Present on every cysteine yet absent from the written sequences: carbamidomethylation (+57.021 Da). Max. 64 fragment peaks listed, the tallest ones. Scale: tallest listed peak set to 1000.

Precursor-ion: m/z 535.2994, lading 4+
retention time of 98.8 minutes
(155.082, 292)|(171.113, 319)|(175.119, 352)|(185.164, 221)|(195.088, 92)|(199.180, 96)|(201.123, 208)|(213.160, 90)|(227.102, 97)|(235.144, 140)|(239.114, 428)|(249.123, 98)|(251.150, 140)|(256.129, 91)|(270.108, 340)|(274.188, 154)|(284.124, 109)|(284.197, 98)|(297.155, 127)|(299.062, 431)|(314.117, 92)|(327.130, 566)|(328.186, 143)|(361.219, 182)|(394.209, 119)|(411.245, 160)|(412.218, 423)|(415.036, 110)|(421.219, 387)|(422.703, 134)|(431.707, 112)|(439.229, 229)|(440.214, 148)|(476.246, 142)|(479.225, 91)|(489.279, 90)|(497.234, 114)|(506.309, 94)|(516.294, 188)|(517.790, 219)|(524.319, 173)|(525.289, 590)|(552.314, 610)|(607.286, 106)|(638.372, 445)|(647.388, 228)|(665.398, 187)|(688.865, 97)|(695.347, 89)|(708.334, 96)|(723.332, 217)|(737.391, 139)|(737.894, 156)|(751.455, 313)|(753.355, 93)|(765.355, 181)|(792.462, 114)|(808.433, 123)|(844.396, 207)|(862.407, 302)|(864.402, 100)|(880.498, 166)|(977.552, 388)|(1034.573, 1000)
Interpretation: HTVTLIPGDGIGPELLNHVR (very strong)
PTMs: none; Formula: C95H156N28O28; Calculated monoisotopic mass: 2137.1644 Da; Protein: Isocitrate dehydrogenase [NAD] subunit, mitochondrial (idh3g, A0A8P4JWD1); Organism: Dicentrarchus labrax; Order taken from the database: H1-T2, V3-T4, G8-I11
Peak labels: 155.082 is internal PG | 175.119 is y1 | 201.123 is internal TV | 227.102 is internal PE | 239.114 is b2 | 270.108 is internal PGD | 274.188 is y2 | 284.124 is internal GPE | 327.130 is internal PGDG | 411.245 is y3 | 421.219 is b4-H2O | 439.229 is b4 | 440.214 is internal PGDGI | 489.279 is y8++ | 497.234 is internal PGDGIG | 517.790 is y9++ | 524.319 is a5 | 525.289 is y4 | 552.314 is b5 | 638.372 is y5 | 647.388 is b6-H2O | 665.398 is b6 | 688.865 is y13++ | 737.391 is y14++ | 737.894 is y14++ M+1 | 751.455 is y6 | 880.498 is y7 | 977.552 is y8 | 1034.573 is y9
Probable co-eluting peptide: AVLVDLEPGTMDSVR, 3+, precursor 534.61. Ions: 171.113 is b2 | 284.197 is b3 | 361.219 is y3 | 476.246 is y4 | 607.286 is y5 | 708.334 is y6 | 765.355 is y7 | 862.407 is y8

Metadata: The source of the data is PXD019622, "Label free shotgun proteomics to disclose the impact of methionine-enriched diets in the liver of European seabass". The biological source of the sample is Dicentrarchus labrax. Conditions of this sample: material: liver; time: 85 days of feeding. The peptides come from proteins digested with trypsin. The mass spectrometer was Q Exactive.